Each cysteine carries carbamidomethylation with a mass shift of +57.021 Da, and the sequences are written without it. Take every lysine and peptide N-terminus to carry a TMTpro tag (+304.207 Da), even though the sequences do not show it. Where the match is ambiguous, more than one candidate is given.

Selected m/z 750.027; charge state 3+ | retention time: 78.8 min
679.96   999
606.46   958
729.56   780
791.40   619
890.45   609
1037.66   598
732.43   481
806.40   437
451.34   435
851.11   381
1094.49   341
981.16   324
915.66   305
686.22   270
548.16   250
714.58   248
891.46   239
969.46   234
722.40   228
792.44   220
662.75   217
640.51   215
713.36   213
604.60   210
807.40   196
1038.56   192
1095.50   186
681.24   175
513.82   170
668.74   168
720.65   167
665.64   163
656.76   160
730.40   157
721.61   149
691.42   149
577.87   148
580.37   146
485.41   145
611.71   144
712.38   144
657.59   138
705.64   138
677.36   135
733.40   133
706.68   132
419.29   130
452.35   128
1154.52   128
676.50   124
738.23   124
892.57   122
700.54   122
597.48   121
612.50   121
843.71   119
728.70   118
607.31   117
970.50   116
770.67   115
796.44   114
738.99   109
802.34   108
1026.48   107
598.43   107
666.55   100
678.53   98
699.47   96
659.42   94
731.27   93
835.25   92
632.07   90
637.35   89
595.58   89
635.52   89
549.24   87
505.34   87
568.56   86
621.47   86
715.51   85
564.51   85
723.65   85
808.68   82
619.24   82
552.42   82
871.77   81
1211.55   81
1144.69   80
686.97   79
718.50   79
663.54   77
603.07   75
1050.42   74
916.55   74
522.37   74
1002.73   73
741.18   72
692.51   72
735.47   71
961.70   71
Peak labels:
* 419.29 = y3 +MIR
* 677.36 = y5 +EE
* 791.40 = y6 +N
* 890.45 = y7 +V
* 1094.49 = y9 +GF
* 611.71 = y10++ +Q
* 640.51 = y11++ +G
* 505.34 = b2 +EA
* 691.42 = b3 +W
* 806.40 = b4 +D
* 969.46 = b5 +Y
* 1026.48 = b6 +G
* 1154.52 = b7 +Q
* 1211.55 = b8 +G
* 606.46 = b8++
* 679.96 = b9++ +F
* 729.56 = b10++ +V
* 851.11 = b12++ +NE
* 915.66 = b13++ +E
* 981.16 = b14++ +M
* 1037.66 = b15++ +I
* 692.51 = b3 M+1
* 792.44 = y6 M+1
* 807.40 = b4 M+1
* 891.46 = y7 M+1
* 970.50 = b5 M+1
* 1095.50 = y9 M+1
Top hit: EAWDYGQGFVNEEMIR
Match probability: 99%
Mods: only the fixed ones
Molecular formula: C94[13C]7H147N23[15N]2O31S
Theoretical neutral mass: 2247.0591 Da
Bonds covered: 14 of 15
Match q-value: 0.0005
Protein match: NADH-cytochrome b5 reductase 3 (CYB5R3, P00387)
Position in protein: 244-259
Precursor neutral mass: 2247.059 Da

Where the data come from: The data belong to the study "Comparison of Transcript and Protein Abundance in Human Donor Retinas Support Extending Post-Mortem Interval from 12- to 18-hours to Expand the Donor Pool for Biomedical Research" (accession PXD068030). The sample was prepared from Homo sapiens. Sample details: material: retina (macular punch inferior to fovea); mixed in multiplex: post-mortem interval 12 h and 18 h, 7 donors; fraction: high pH fraction 21% acetonitrile. Proteolysis was carried out with trypsin. Run on Orbitrap Eclipse, fragmented with CID. Fragment masses are of low resolution, good to about 0.5 m/z.